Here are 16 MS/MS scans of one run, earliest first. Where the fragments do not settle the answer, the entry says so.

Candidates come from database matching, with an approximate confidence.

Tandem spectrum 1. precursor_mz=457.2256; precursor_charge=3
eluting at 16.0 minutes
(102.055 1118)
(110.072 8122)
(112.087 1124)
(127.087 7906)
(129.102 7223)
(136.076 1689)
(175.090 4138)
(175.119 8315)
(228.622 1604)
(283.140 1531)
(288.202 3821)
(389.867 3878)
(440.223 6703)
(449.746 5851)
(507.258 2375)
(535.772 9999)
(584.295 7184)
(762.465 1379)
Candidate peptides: {"AMPGN(deam)GGNRPELR": "very high"}
Calculated mass: 1368.6568 Da; Error: -1.4 ppm; Protein: tRNA-specific 2-thiouridylase MnmA (mnmA, P58074); Location: 140-152; Measured neutral mass: 1368.655 Da; Order not shown by the fragments: A1-M2, G6-E11
Identified fragments:
102.06 → Imm-E
112.09 → Imm-R-NH3
175.09 → a2
175.12 → y1
288.20 → y2
389.87 → y11^3+
449.75 → y8^2+
507.26 → y9^2+
535.77 → y10^2+
584.30 → y11^2+

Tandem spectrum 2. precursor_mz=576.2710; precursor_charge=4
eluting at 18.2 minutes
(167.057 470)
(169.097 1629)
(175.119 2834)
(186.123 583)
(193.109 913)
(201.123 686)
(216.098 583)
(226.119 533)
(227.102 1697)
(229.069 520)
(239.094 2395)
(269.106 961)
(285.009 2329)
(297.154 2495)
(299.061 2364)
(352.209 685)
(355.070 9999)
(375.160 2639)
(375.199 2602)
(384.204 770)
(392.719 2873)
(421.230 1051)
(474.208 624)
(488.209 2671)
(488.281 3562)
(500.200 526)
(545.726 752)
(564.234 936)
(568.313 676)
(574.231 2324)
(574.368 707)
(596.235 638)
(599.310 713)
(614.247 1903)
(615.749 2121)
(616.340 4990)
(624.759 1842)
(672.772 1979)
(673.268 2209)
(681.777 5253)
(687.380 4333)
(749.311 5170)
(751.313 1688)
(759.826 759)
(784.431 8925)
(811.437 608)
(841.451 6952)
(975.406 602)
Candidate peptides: {"HMTGHGQPEN(deam)GTNVGPAQIAER": "very high"}
Calculated mass: 2301.0556 Da; Error: -0.3 ppm; Protein: beta-glucosidase (CCNA_03149, A0A0H3CBJ4); Location: 264-285; Measured neutral mass: 2301.055 Da; Order not shown by the fragments: H1-M2, T3-H5, G6-Q7, P8-E9, A20-E21
Identified fragments:
169.10 → internal-PA
175.12 → y1
216.10 → internal-TN
226.12 → internal-QP
227.10 → internal-PE
269.11 → b2
297.15 → internal-PAQ
375.16 → b7^2+
375.20 → y3
384.20 → y7-NH3^2+
392.72 → y7^2+
421.23 → y8^2+
488.21 → b9^2+
488.28 → y4
500.20 → internal-PEN(deam)GT
545.73 → b10^2+
564.23 → b5
574.23 → b11^2+
599.31 → y5-NH3
615.75 → b12-H2O^2+
616.34 → y5
624.76 → b12^2+
672.77 → b13-H2O^2+
673.27 → b13-NH3^2+
681.78 → b13^2+
687.38 → y6
749.31 → b7
751.31 → b15-NH3^2+
759.83 → b15^2+
784.43 → y7
841.45 → y8
975.41 → b9

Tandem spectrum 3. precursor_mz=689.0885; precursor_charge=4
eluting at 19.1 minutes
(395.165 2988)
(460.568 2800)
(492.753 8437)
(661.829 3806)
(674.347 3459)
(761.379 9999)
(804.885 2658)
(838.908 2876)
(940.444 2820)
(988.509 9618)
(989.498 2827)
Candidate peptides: {"HGEAPAPRPAPP(ox)QGGGGGSAGGLSQEELR": "very low", "HGEAPAPRPAP(ox)PQGGGGGSAGGLSQEELR": "very low"}
Measured neutral mass: 2752.325 Da
Identified fragments, taking the likeliest candidate:
395.17 → b4
460.57 → b14^3+
492.75 → b10^2+
661.83 → b13^2+
674.35 → y5
761.38 → y6
838.91 → b19-H2O^2+
940.44 → b22^2+
988.51 → y9

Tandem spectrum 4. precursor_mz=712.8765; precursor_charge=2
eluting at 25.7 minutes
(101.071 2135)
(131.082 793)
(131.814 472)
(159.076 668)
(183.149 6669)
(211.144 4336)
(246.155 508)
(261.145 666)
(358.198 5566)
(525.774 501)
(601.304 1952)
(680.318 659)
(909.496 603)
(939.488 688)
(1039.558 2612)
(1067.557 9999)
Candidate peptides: {"SAQSARPQLQPIE": "high"}
Calculated mass: 1423.7419 Da; Error: -2.5 ppm; Protein: Cell division protein FtsZ (ftsZ, B8H080); Location: 475-487; Measured neutral mass: 1423.738 Da; Order not shown by the fragments: S1-A2, Q3-R6, P7-L9, I12-E13
Identified fragments:
101.07 → Imm-Q
131.08 → a2
159.08 → b2
183.15 → internal-PI-CO
211.14 → internal-PI
261.15 → y2
358.20 → y3
525.77 → b10-NH3^2+
601.30 → b6
939.49 → b9
1039.56 → a10
1067.56 → b10

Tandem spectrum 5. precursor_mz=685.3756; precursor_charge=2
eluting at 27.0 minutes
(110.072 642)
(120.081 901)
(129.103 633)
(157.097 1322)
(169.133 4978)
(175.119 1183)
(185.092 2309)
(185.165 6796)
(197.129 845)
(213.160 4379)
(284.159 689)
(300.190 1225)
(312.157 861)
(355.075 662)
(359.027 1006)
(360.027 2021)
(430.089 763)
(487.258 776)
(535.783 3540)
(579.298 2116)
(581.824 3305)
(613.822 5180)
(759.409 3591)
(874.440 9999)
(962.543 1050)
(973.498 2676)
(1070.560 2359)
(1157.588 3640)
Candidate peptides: {"IVSPVN(deam)GTAQNLR": "very high"}
Calculated mass: 1368.7361 Da; Error: +0.4 ppm; Protein: Membrane fusion protein (MFP) family protein (rsaE, A0A0H3C6E1); Location: 288-300; Measured neutral mass: 1368.737 Da; Order not shown by the fragments: I1-V2, G7-L12
Identified fragments:
157.10 → internal-SP-CO
169.13 → internal-PV-CO
175.12 → y1
185.09 → internal-SP
185.17 → a2
197.13 → internal-PV
213.16 → b2
284.16 → internal-VSP
300.19 → b3
312.16 → internal-PVN(deam)
487.26 → y9^2+
535.78 → y10^2+
579.30 → y11^2+
759.41 → y7
874.44 → y8
973.50 → y9
1070.56 → y10
1157.59 → y11

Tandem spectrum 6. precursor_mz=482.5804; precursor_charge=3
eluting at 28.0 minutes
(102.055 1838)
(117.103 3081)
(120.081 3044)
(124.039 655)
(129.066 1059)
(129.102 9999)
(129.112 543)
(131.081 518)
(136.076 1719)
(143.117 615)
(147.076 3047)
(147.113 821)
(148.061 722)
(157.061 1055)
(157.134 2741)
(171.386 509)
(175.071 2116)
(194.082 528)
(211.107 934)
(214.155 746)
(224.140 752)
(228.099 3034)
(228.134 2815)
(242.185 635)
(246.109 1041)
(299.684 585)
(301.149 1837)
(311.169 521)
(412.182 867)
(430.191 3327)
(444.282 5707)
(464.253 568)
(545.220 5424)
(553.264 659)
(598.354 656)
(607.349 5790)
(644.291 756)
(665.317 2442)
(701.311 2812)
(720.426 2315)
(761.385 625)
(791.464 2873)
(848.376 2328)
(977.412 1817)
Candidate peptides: {"VQLKEFGVDEN(-nh3)GK": "moderate"}
Measured neutral mass: 1444.719 Da
Identified fragments:
102.06 → Imm-E
120.08 → Imm-F
129.10 → y1-H2O
147.11 → y1
211.11 → b2-NH3
228.13 → b2
299.68 → b5^2+
301.15 → y3
412.18 → y4-H2O
430.19 → y4
545.22 → y5
553.26 → y10^2+
598.35 → b5
644.29 → y6
665.32 → y12-NH3^2+
701.31 → y7
848.38 → y8
977.41 → y9

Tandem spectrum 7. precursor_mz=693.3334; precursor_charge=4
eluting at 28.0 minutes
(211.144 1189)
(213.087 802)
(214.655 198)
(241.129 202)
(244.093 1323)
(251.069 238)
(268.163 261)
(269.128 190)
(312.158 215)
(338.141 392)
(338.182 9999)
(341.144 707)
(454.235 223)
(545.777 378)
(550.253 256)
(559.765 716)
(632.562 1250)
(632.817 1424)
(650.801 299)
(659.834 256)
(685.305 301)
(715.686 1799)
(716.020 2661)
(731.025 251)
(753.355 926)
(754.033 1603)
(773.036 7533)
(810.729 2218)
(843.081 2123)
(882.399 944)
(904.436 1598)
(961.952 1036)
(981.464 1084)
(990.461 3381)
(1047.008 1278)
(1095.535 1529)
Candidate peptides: {"GADPIGN(deam)GQLNREELDRAQANPDYR": "moderate", "GADPIGNGQLN(deam)REELDRAQANPDYR": "very low"}
Measured neutral mass: 2769.304 Da
Identified fragments, taking the likeliest candidate:
211.14 → internal-PI
213.09 → internal-DP
244.09 → b3
268.16 → internal-PIG
338.18 → y2
341.14 → b4
454.24 → b5
545.78 → y9^2+
550.25 → y4
632.56 → y22^4+
632.82 → y22^4+ iso1
659.83 → y11^2+
715.69 → y18^3+
716.02 → y18^3+ iso1
754.03 → y19^3+
773.04 → y20^3+
810.73 → y21^3+
843.08 → y22^3+

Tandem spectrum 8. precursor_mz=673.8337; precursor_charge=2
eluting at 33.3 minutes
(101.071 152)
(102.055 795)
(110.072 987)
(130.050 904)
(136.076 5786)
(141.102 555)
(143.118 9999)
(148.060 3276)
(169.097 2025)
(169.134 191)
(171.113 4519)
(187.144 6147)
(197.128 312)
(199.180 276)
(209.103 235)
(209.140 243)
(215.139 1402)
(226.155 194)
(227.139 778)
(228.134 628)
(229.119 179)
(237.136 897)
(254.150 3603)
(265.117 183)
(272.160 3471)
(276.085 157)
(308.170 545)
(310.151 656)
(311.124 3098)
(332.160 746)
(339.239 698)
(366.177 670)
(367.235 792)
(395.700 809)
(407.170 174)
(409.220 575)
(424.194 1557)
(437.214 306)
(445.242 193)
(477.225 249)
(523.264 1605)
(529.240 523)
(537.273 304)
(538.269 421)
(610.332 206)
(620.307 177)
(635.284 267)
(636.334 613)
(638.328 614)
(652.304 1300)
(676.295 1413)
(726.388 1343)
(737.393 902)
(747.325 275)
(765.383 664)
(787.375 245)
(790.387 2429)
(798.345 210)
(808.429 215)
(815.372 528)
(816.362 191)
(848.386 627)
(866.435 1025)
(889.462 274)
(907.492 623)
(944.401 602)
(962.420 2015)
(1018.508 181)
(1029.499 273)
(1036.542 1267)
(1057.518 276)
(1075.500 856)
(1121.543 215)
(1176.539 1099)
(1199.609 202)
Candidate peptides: {"GITINTAHVEYE": "very high"}
Calculated mass: 1345.6514 Da; Error: +1.1 ppm; Protein: Elongation factor Tu (tufA, Q99QM0); Location: 60-71; Measured neutral mass: 1345.653 Da; Order not shown by the fragments: G1-I2
Identified fragments:
102.06 → Imm-E
110.07 → Imm-H
130.05 → y1-H2O
136.08 → Imm-Y
143.12 → a2
148.06 → y1
171.11 → b2
187.14 → internal-IT-CO
197.13 → internal-IT-H2O
209.10 → internal-AH
209.14 → internal-HV-CO
215.14 → internal-IT
228.13 → internal-IN
229.12 → internal-VE
237.14 → internal-HV
254.15 → b3-H2O
272.16 → b3
308.17 → internal-AHV
310.15 → internal-TAH
311.12 → y2
366.18 → internal-HVE
367.24 → b4-H2O
409.22 → internal-TAHV
424.19 → internal-NTAH
437.21 → internal-AHVE
445.24 → b9-H2O^2+
529.24 → internal-HVEY
676.30 → y5
747.33 → y6
808.43 → b8
848.39 → y7
907.49 → b9
944.40 → y8-H2O
962.42 → y8
1036.54 → b10
1075.50 → y9
1176.54 → y10
1199.61 → b11

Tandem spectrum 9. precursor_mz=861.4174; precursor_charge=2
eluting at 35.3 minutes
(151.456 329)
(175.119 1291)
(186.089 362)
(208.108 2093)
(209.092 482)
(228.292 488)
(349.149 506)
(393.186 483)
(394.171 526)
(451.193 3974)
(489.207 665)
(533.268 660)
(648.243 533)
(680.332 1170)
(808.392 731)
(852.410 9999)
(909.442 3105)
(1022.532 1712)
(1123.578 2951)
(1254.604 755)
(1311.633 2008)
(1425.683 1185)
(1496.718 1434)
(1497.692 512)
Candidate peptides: {"QPANGMTLTQFQTER": "very high"}
Calculated mass: 1720.8203 Da; Error: -0.0 ppm; Protein: EF hand domain protein (CCNA_02838, A0A0H3CBK9); Location: 22-36; Measured neutral mass: 1720.820 Da; Order not shown by the fragments: Q1-P2, Q12-E14
Identified fragments:
175.12 → y1
186.09 → internal-AN
208.11 → b2-H2O
209.09 → b2-NH3
393.19 → b4-H2O
394.17 → b4-NH3
451.19 → b5-NH3
533.27 → y4
680.33 → y5
808.39 → y6
852.41 → precursor-H2O^2+
909.44 → y7
1022.53 → y8
1123.58 → y9
1254.60 → y10
1311.63 → y11
1425.68 → y12
1496.72 → y13

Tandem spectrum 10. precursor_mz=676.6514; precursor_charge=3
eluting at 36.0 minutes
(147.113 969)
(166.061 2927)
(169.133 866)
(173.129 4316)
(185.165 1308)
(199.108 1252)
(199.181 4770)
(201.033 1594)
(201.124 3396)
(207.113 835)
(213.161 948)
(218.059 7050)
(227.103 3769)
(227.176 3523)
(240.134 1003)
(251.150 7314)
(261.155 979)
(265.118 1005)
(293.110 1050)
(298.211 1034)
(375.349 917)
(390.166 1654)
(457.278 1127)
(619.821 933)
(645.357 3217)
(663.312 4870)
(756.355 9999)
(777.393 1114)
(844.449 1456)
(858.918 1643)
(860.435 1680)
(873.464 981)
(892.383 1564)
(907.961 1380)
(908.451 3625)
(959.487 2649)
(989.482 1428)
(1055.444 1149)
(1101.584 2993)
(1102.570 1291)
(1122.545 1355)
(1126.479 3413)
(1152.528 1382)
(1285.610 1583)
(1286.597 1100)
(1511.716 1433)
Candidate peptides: {"GC(cam)LSVPEYYDEVERPSK": "high"}
Calculated mass: 2026.9306 Da; Error: +0.9 ppm; Protein: Peptide deformylase (def, B8GYE3); Location: 97-113; Measured neutral mass: 2026.932 Da; Order not shown by the fragments: G1-C2, L3-V5, P6-E7, E11-S16
Identified fragments:
147.11 → y1
218.06 → b2
390.17 → internal-PEY
756.36 → y12^2+
844.45 → y7
959.49 → y8
1122.55 → y9
1285.61 → y10
1511.72 → y12

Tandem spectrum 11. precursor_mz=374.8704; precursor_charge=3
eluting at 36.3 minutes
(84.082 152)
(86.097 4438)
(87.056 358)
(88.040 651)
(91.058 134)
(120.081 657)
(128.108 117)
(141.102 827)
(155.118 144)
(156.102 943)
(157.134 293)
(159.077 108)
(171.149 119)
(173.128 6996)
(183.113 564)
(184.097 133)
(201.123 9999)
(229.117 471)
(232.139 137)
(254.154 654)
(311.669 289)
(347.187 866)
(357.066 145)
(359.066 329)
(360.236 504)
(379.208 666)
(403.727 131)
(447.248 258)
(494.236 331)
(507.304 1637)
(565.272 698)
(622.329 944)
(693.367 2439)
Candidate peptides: {"DISLADFGRK via the M+1 peak": "very high"}
Calculated mass: 1120.5877 Da; Protein: Adenosylhomocysteinase (ahcY, Q9ABH0); Location: 8-17; Measured neutral mass: 1121.589 Da (M+1 peak); Order not shown by the fragments: D1-I2, G8-K10
Identified fragments:
84.08 → Imm-K-NH3
86.10 → Imm-L/I
88.04 → a1
120.08 → Imm-F
201.12 → a2
229.12 → b2
254.15 → y4^2+
311.67 → y5^2+
347.19 → y6^2+
360.24 → y3
403.73 → y7^2+
447.25 → y8^2+
507.30 → y4
622.33 → y5
693.37 → y6

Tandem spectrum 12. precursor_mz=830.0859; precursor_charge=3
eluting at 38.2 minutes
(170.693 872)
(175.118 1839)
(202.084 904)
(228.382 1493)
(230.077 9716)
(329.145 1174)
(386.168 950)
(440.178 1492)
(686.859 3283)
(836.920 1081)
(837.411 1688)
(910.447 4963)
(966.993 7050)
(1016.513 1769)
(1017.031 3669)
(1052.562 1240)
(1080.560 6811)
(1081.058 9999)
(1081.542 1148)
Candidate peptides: {"DNVGAVIFGQDQEIK(me)EGDEVRR": "very low", "DNVGAVIFGQDQEIKEGD(me)EVRR": "very low", "DNVGAVIFGQDQE(me)IKEGDEVRR": "very low", "DNVGAVIFGQDQEIKE(me)GDEVRR": "very low"}
Measured neutral mass: 2487.236 Da
Identified fragments, taking the likeliest candidate:
175.12 → y1
202.08 → a2
230.08 → b2
329.15 → b3
386.17 → b4
440.18 → b5-NH3
686.86 → y11^2+
836.92 → y14^2+
910.45 → y15^2+
966.99 → y16^2+
1016.51 → y17^2+
1080.56 → y19^2+
1081.06 → y19^2+ iso1

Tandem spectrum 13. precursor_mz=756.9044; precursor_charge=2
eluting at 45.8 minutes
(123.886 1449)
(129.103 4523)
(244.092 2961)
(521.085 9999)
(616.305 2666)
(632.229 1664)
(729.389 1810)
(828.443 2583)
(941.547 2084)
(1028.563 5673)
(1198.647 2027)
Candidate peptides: {"DQAGLSIVLTENPR": "high"}
Calculated mass: 1511.7944 Da; Error: -0.1 ppm; Protein: D-alanyl-D-alanine serine-type carboxypeptidase CrbA (crbA, A0A0H3C8K5); Location: 336-349; Measured neutral mass: 1511.794 Da; Order not shown by the fragments: D1-Q2, A3-L5, T10-R14
Identified fragments:
244.09 → b2
616.31 → y5
729.39 → y6
828.44 → y7
941.55 → y8
1028.56 → y9

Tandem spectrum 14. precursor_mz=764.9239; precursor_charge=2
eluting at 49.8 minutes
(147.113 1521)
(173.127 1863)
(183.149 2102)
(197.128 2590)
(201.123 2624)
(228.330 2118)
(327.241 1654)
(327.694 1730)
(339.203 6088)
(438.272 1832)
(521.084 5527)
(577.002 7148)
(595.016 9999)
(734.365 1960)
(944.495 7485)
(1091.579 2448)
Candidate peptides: {"VPIQFPIGSESNLK": "high"}
Calculated mass: 1527.8297 Da; Error: +2.3 ppm; Protein: Elongation factor G (fusA, B8H414); Location: 160-173; Measured neutral mass: 1527.833 Da; Order not shown by the fragments: V1-P2, I3-Q4, P6-I7, G8-L13
Identified fragments:
147.11 → y1
197.13 → b2
339.20 → internal-PIQ
438.27 → b4
734.37 → y7
944.50 → y9
1091.58 → y10

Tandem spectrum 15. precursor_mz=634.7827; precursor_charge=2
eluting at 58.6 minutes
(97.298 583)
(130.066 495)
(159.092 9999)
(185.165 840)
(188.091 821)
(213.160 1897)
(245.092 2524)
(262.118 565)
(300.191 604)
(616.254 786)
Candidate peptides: {"VLSWYDNEWG": "moderate"}
Measured neutral mass: 1267.551 Da
Identified fragments:
159.09 → Imm-W
185.17 → a2
213.16 → b2
262.12 → y2
300.19 → b3

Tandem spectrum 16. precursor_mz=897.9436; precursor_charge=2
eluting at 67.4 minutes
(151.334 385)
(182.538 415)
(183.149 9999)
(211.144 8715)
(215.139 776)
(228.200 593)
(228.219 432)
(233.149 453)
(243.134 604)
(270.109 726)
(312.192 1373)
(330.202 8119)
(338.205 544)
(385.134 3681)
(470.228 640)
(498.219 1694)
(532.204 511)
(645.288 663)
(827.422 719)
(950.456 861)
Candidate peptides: {"ELLSSYQFPGDDIPIT": "high"}
Calculated mass: 1793.8723 Da; Error: +0.2 ppm; Protein: Elongation factor Tu (tufA, Q99QM0); Location: 156-171; Measured neutral mass: 1793.873 Da; Order not shown by the fragments: E1-L2, L3-F8, P9-I13, I15-T16
Identified fragments:
215.14 → a2
233.15 → y2
243.13 → b2
270.11 → internal-PGD
312.19 → y3-H2O
330.20 → y3
338.21 → b3-H2O
385.13 → internal-PGDD
498.22 → internal-PGDDI
827.42 → y8
950.46 → b8-H2O

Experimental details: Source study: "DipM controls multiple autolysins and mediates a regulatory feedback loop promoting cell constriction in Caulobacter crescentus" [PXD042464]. The analysed material came from Caulobacter vibrioides. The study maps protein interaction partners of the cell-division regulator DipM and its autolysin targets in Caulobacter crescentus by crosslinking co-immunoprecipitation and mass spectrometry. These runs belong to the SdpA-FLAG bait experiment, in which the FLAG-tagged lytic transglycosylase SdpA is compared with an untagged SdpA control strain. The digest was prepared with trypsin. Mass spectrometer Q Exactive Plus, fragmentation HCD.